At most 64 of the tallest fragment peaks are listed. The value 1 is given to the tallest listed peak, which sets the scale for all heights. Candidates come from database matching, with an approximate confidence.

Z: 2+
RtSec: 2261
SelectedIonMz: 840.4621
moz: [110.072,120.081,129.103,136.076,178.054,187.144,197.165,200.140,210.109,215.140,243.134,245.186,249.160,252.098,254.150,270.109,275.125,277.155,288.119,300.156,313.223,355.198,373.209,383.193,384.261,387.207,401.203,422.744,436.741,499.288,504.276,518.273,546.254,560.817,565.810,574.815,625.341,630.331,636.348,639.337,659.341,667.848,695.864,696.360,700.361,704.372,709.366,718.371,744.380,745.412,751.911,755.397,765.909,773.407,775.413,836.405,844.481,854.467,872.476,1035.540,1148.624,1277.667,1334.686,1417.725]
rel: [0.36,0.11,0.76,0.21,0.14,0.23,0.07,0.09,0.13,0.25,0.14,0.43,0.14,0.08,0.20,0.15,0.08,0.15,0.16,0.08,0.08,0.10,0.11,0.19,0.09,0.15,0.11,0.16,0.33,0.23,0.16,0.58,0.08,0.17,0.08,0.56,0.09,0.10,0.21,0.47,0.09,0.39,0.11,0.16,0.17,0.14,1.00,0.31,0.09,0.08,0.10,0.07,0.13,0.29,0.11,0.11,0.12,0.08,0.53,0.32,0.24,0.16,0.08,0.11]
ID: KALADHHVYLEGTLL
Chance of being right: 99%
Elemental formula: C77H122N20O22
Monoisotopic mass: 1678.9043 Da
Precursor error: +3.2 ppm
Matched intensity: 73%
Bond coverage: 12 of 14
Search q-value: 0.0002
Order taken from the database: K1-A2
What each peak is:
110.072 immonium H
136.076 immonium Y
187.144 internal-TL-CO
200.140 b2
215.140 internal-TL
243.134 internal-LE
245.186 y2
249.160 internal-YL-CO
270.109 internal-EGT-H2O
275.125 internal-HH
277.155 internal-YL
288.119 internal-EGT
300.156 internal-LAD
313.223 b3
384.261 b4
387.207 b7 2+
401.203 internal-LEGT
436.741 b8 2+
499.288 b5
518.273 b9 2+
565.810 b10-H2O 2+
574.815 b10 2+
630.331 b11-H2O 2+
636.348 b6
639.337 b11 2+
659.341 b12-NH3 2+
667.848 b12 2+
709.366 b13-H2O 2+
718.371 b13 2+
745.412 a7
755.397 b7-H2O
765.909 b14-H2O 2+
773.407 b7
844.481 a8
854.467 b8-H2O
872.476 b8
1035.540 b9
1148.624 b10
1277.667 b11
1334.686 b12
1417.725 b13-H2O

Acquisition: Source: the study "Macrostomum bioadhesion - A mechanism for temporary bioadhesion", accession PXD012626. Derived from Macrostomum lignano. Sample details: strain: DV1; material: tail tissue; extract: deglycosylated. The proteins were cleaved with Lys-N. Instrument: Q Exactive, HCD.